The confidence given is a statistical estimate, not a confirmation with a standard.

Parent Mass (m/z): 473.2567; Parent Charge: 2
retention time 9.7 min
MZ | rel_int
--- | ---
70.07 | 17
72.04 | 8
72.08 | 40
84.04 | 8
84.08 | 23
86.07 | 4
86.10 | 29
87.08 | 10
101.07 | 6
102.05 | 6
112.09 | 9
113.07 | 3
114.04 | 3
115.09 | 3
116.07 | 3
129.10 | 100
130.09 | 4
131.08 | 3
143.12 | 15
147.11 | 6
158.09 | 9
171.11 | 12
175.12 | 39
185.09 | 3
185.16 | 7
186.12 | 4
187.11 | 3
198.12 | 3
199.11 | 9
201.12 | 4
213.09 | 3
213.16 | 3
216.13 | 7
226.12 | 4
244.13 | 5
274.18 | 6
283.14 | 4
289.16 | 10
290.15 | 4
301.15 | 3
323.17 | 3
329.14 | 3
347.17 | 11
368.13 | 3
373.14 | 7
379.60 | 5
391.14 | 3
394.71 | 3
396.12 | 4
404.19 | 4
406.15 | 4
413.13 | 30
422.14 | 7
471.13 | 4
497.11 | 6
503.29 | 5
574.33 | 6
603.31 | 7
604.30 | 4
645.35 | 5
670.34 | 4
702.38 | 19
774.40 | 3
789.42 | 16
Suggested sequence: [+57.0215]-VSGAAGTVAR, highly likely
Elemental formula: C38H68N14O14 | Calculated mass: 944.5039 Da | Error: -5.4 ppm | Backbone bonds with an ion: 6 of 9 | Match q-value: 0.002 | From protein: DNA-directed RNA polymerase subunit beta' (rpoC, A0A0K2G9J9) | Protein positions: 1079-1088 | Protein's organism: Nitrospira moscoviensis
Matched peaks: 72.08 is immonium V, 112.09 is immonium R-NH3, 129.10 is a1, 143.12 is int. VA-CO, 158.09 is y1-NH3, 171.11 is int. VA, 175.12 is y1, 201.12 is int. TV, 216.13 is a2, 226.12 is b2-H2O, 244.13 is b2, 283.14 is b3-H2O, 301.15 is b3, 503.29 is y5, 574.33 is y6, 702.38 is y8, 789.42 is y9

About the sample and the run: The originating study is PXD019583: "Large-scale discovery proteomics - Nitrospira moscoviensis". The sample was sourced from Nitrospira moscoviensis. The digesting enzyme was trypsin. The instrument used was Q Exactive.